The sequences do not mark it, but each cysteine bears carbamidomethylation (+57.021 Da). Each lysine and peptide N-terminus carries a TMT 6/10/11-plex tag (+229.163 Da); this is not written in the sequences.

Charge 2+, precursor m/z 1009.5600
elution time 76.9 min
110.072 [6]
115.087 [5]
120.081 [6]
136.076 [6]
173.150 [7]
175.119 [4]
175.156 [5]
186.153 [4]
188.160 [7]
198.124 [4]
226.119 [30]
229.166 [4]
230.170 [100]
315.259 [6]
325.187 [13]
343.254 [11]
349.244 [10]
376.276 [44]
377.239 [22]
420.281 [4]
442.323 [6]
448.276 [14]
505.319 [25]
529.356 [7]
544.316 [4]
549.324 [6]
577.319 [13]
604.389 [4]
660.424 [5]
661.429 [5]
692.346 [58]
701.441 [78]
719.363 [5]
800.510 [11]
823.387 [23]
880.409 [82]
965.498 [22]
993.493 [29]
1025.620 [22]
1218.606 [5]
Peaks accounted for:
ion	m/z
y1	376.276
y2	505.319
y3	604.389
y4	701.441
y5	800.510
y7	1025.620
b1	377.239
b2	448.276
b3	577.319
b4	692.346
b5	823.387
b6	880.409
b7	993.493
b9	1218.606
a1	349.244
a2	420.281
a3	549.324
a7	965.498
internal-PQ-CO	198.124
internal-PQ	226.119
internal-PQV	325.187
immonium F	120.081
tag ion	230.170
Suggested sequence: FAEDMGIPQVPVEK
Reliability: confident, 99%
Alternatives: none
Calculated mass: 2017.0960 Da | Precursor mass error: +4.7 ppm | Bonds covered: 12 of 13 | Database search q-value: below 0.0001 | From protein: Isoaspartyl peptidase/L-asparaginase (Asrgl1, Q8C0M9) | Observed mass: 2017.105 Da

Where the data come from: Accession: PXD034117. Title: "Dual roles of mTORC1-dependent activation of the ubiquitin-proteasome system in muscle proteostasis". The sample was obtained from Mus musculus. Recorded for this sample: material: skeletal muscle. Protein digestion was performed with trypsin. The mass spectrometer used for acquisition was Q Exactive HF.